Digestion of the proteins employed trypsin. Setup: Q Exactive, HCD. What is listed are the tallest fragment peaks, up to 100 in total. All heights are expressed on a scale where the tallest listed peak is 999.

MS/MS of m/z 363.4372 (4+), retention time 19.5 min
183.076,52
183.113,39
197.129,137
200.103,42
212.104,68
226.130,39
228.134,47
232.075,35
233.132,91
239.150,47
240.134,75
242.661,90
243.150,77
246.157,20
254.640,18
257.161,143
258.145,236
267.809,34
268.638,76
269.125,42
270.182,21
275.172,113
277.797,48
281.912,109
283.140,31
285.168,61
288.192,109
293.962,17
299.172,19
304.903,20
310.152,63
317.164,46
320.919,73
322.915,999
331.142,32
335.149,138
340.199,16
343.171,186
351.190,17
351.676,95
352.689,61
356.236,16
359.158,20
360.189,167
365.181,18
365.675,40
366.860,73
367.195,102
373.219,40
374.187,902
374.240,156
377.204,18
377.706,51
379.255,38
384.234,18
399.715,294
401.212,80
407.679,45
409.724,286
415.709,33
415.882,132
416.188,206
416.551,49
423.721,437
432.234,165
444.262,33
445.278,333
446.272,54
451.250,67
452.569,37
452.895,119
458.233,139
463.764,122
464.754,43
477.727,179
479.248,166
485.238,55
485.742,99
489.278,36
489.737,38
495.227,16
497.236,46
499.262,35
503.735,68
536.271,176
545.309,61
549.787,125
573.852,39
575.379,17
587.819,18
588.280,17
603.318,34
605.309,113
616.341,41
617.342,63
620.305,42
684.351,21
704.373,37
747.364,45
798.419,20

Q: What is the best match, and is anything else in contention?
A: GRQHGPNVC[Carbamidomethyl]AVQK
Chance of being right: 0.99

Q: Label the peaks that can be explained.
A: 257.16 -> y2-H2O, 258.15 -> y2-NH3, 268.64 -> b5(2+), 269.13 -> GPN internal, 275.17 -> y2, 299.17 -> AVQ internal, 317.16 -> b6(2+), 331.14 -> VC[Carbamidomethyl]A internal, 352.69 -> y6(2+), 365.18 -> b7-H2O(2+), 365.68 -> b7-NH3(2+), 374.19 -> b7(2+), 374.24 -> y3, 423.72 -> b8(2+), 445.28 -> y4, 451.25 -> a4, 479.25 -> b4, 495.23 -> b9-NH3(2+), 503.74 -> b9(2+), 536.27 -> b5, 588.28 -> y5-NH3, 605.31 -> y5, 704.37 -> y6, 747.36 -> b7

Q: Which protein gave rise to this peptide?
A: Transforming growth factor-beta-induced protein ig-h3 (TGFBI, Q15582), residues 41 to 53.

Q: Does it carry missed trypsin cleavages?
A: Yes: after R2 (1 in all).